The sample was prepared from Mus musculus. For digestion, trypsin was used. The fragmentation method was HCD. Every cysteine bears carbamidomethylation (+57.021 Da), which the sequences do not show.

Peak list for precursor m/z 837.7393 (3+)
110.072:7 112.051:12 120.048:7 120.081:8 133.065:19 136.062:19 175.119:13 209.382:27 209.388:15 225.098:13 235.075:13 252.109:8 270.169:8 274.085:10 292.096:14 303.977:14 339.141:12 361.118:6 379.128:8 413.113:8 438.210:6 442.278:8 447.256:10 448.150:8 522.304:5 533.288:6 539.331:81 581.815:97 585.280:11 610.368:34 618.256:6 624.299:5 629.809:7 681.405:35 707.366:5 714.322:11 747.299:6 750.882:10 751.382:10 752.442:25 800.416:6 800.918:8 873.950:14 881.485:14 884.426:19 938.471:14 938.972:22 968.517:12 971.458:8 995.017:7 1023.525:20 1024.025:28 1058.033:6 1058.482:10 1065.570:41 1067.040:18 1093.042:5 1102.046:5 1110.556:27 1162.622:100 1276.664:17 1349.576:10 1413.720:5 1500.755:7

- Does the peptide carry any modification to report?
  Yes, it has oxidation on M3.

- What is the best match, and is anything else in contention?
  GSM(+15.99)SSGLEFVSHNPPSEAAAPPVAR (secure)

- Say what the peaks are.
  m/z 110.07: immonium H
m/z 120.08: immonium F
m/z 175.12: y1
m/z 225.10: internal SH
m/z 235.08: internal SM(+15.99)
m/z 252.11: internal HN
m/z 270.17: y5(2+)
m/z 274.09: b3-H2O
m/z 292.10: b3
m/z 339.14: internal SHN
m/z 361.12: b4-H2O
m/z 379.13: b4
m/z 438.21: internal VSHN
m/z 442.28: y4
m/z 448.15: b5-H2O
m/z 522.30: y5-NH3
m/z 533.29: y11(2+)
m/z 539.33: y5
m/z 581.82: y12(2+)
m/z 610.37: y6
m/z 618.26: b7-H2O
m/z 681.41: y7
m/z 707.37: y14(2+)
m/z 747.30: b8-H2O
m/z 750.88: y15(2+)
m/z 751.38: y15(2+) iso1
m/z 752.44: y8
m/z 800.42: y16(2+)
m/z 800.92: y16(2+) iso1
m/z 873.95: y17(2+)
m/z 881.49: y9
m/z 938.47: y18(2+)
m/z 938.97: y18(2+) iso1
m/z 968.52: y10
m/z 995.02: y19(2+)
m/z 1023.53: y20(2+)
m/z 1024.03: y20(2+) iso1
m/z 1058.03: y21-H2O(2+)
m/z 1065.57: y11
m/z 1067.04: y21(2+)
m/z 1102.05: y22-NH3(2+)
m/z 1110.56: y22(2+)
m/z 1162.62: y12
m/z 1276.66: y13
m/z 1349.58: b13
m/z 1413.72: y14
m/z 1500.76: y15

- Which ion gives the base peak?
  m/z 1162.622, ion y12, the last 12 residues (PPSEAAAPPVAR), charge 1+.

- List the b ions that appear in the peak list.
  b3, b4 and b13.

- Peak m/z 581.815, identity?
  The peak at m/z 581.815 is the ion y12(2+), which here means the last 12 residues (PPSEAAAPPVAR), charge 2+.

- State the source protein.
  Ataxin-2 (Atxn2, O70305), residues 610 to 634.